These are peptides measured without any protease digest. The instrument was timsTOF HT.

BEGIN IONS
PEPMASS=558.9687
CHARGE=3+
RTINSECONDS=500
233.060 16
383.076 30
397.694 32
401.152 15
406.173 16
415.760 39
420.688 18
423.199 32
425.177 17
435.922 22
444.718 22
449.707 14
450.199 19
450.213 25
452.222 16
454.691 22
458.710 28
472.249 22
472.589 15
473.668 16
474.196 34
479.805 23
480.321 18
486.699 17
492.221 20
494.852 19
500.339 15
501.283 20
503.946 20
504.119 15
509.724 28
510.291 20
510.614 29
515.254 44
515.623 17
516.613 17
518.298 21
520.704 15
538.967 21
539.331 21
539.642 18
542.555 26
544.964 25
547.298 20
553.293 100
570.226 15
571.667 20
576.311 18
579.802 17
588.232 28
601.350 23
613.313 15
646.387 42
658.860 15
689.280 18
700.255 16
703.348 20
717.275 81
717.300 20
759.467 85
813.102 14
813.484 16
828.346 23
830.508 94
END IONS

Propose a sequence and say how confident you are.
RSDDNEKALKTRLE
Certainty: 0.99

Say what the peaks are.
  415.760 y7++
  423.199 b7++
  449.707 b8-H2O++
  450.199 b8-NH3++
  458.710 b8++
  474.196 b4
  479.805 y8++
  515.254 b9++
  518.298 y4
  553.293 precursor-NH3+++
  570.226 b5-H2O
  588.232 b5
  601.350 y10++
  646.387 y5
  658.860 y11++
  689.280 a6
  700.255 b6-NH3
  717.275 b6
  759.467 y6
  813.484 y7-NH3
  828.346 b7-NH3
  830.508 y7